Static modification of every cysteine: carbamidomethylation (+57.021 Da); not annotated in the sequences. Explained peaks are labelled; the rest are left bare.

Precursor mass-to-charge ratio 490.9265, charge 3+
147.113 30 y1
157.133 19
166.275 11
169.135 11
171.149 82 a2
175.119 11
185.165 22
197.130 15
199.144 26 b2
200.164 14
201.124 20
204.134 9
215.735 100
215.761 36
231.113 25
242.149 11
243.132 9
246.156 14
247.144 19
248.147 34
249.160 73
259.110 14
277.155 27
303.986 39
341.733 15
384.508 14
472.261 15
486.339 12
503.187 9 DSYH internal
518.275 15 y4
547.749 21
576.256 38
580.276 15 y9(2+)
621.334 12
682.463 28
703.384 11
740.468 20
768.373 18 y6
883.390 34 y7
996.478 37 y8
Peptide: VVLYLDSYHFSK (very high)
Modifications: none
Calculated monoisotopic mass: 1469.7555 Da
Matched intensity: 27%
Cleavages seen: 7 of 11
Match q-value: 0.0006
Source protein: Phosphatidylinositol 3,4,5-trisphosphate-dependent Rac exchanger 1 protein (PREX1, F1N1Q7)
Position in protein: 1433-1444
Protein's organism: Bos taurus
Measured neutral mass: 1469.758 Da
Order taken from the database: S7-Y8, H9-S11

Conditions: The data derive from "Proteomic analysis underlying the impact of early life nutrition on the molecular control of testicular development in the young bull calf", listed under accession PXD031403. Species of origin: Bos taurus. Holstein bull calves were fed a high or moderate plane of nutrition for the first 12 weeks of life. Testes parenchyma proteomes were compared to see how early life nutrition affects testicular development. Conditions of this sample: material: testes parenchyma. The peptides result from digestion with trypsin. Mass spectrometer Q Exactive, fragmentation HCD.